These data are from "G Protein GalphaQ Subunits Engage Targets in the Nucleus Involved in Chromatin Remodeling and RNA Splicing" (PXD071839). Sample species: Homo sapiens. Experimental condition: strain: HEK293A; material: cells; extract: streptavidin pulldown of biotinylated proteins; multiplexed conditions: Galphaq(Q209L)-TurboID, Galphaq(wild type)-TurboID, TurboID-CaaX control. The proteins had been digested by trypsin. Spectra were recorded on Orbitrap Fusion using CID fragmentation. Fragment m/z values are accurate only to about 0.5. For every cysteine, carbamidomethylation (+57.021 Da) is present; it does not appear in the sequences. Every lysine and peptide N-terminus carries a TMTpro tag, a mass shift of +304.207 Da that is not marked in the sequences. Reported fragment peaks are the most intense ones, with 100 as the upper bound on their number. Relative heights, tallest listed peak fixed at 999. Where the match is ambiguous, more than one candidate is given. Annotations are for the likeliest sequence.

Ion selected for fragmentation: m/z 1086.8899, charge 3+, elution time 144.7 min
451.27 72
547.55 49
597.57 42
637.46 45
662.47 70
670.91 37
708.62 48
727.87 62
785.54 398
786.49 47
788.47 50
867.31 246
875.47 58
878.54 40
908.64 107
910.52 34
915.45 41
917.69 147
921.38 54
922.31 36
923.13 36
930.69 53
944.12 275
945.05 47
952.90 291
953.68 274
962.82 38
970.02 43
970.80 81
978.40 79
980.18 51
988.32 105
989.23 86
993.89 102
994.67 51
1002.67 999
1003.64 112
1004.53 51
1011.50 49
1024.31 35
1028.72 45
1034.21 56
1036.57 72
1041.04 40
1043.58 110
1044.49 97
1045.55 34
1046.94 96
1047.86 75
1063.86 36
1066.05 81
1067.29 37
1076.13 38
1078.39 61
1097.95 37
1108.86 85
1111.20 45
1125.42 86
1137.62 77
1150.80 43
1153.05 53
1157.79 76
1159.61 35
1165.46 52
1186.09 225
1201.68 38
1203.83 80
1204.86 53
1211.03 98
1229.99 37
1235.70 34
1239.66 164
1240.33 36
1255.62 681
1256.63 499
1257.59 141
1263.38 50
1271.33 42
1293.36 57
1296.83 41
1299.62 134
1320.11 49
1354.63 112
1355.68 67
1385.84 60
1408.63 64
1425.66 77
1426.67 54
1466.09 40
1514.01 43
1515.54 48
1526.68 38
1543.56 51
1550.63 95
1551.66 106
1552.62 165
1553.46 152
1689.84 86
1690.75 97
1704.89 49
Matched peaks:
1043.58: y8
1255.62: y10 +PD
1354.63: y11 +V
1425.66: y12 +A
1526.68: y13 +T
1689.84: y14 +Y
1299.62: y19^2
662.47: b3 +ELD
785.54: b8^2
867.31: b9^2 +Y
917.69: b10^2 +T
952.90: b11^2 +A
1002.67: b12^2 +V
1108.86: b14^2 +PD
944.12: b11-H2O^2
1256.63: y10+i
1355.68: y11+i
1426.67: y12+i
1690.75: y14+i
Hits:
- ELDKVFNDYTAVPDLYFENAMR	0.99
Modified residues: only the fixed ones | Elemental formula: C136[13C]14H226N30[15N]4O44S | Calculated mass: 3257.6564 Da | Precursor mass error: -2.6 ppm | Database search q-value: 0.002 | Measured neutral mass: 3257.648 Da | Order not shown by the fragments: E1-D3, K4-D8, P13-D14, L15-R22